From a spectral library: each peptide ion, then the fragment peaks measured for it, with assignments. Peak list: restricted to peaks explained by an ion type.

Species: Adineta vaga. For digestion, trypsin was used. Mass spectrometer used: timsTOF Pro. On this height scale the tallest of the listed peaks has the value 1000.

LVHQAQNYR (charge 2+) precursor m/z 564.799
<pre>
328.159	85 [int. QAQ]
350.223	84 [b_3]
390.194	110 [y_6(2+)]
436.232	100 [int. VHQA]
450.204	199 [y_7-17(2+)]
458.731	365 [y_7(2+)]
478.277	100 [b_4]
556.292	172 [precursor-17(2+)]
580.282	261 [y_4]
634.290	82 [y_5-17]
651.322	706 [y_5]
762.361	103 [y_6-17]
779.382	1000 [y_6]
916.438	611 [y_7]
</pre>
Estimated confidence: 98%

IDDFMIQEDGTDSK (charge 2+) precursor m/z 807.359
<pre>
344.145	320 [b_3]
349.172	84 [y_3]
378.132	150 [int. DDF]
463.220	219 [a_4]
491.216	319 [b_4]
507.238	394 [y_5]
509.170	220 [int. DDFM]
594.261	122 [a_5]
622.260	795 [b_5]
707.345	100 [a_6]
733.298	85 [y_7-18]
735.344	186 [b_6]
751.313	535 [y_7]
862.347	288 [y_8-17]
879.369	1000 [y_8]
992.454	638 [b_8]
1123.496	229 [y_10]
1270.566	112 [y_11]
</pre>
Estimated confidence: 99%

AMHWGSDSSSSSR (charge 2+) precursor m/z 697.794
<pre>
322.136	103 [b_3-18]
324.145	87 [int. HW]
340.145	509 [b_3]
349.182	35 [y_3]
498.227	157 [a_4]
526.224	214 [b_4]
583.239	44 [b_5]
587.752	35 [y_11-18(2+)]
596.754	928 [y_11(2+)]
610.281	196 [y_6]
662.272	80 [y_12(2+)]
688.787	69 [precursor-18(2+)]
725.304	105 [y_7]
785.306	85 [b_7]
812.338	165 [y_8]
851.351	67 [y_9-18]
869.361	1000 [y_9]
1037.428	38 [y_10-18]
1055.438	710 [y_10]
1192.496	100 [y_11]
</pre>
Estimated confidence: 99%

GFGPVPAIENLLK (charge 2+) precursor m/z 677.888
<pre>
244.094	28 [int. EN]
411.222	31 [int. PAIE]
430.246	138 [a_5]
440.225	19 [b_5-18]
449.274	191 [y_8(2+)]
458.240	122 [b_5]
525.270	49 [int. PAIEN]
547.329	65 [y_10(2+)]
575.847	34 [y_11(2+)]
616.367	62 [y_5]
638.352	57 [int. PAIENL]
668.890	107 [precursor-18(2+)]
729.451	53 [y_6]
800.489	50 [y_7]
880.510	12 [y_8-17]
897.540	1000 [y_8]
996.607	47 [y_9]
1093.666	38 [y_10]
1150.686	34 [y_11]
</pre>
Estimated confidence: 99%

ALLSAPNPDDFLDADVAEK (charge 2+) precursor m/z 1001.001
<pre>
298.216	92 [b_3]
347.193	117 [y_3]
367.232	149 [b_4-18]
385.246	133 [b_4]
428.287	104 [a_5]
438.273	558 [b_5-18]
446.264	111 [y_4]
456.283	399 [b_5]
535.322	62 [b_6-18]
539.214	48 [int. PNPDD]
561.294	54 [y_5]
632.332	89 [y_6]
667.379	224 [b_7]
667.816	100 [y_12(2+)]
747.354	233 [y_7]
773.357	1000 [y_14(2+)]
808.876	269 [y_15(2+)]
860.434	129 [y_8]
879.458	36 [b_9]
908.933	174 [y_17(2+)]
991.984	76 [precursor-18(2+)]
1007.510	53 [y_9]
1008.508	62 [y_9 M+1]
1141.544	50 [b_11]
1334.613	150 [y_12]
1545.711	197 [y_14]
1546.712	211 [y_14 M+1]
</pre>
Estimated confidence: 99%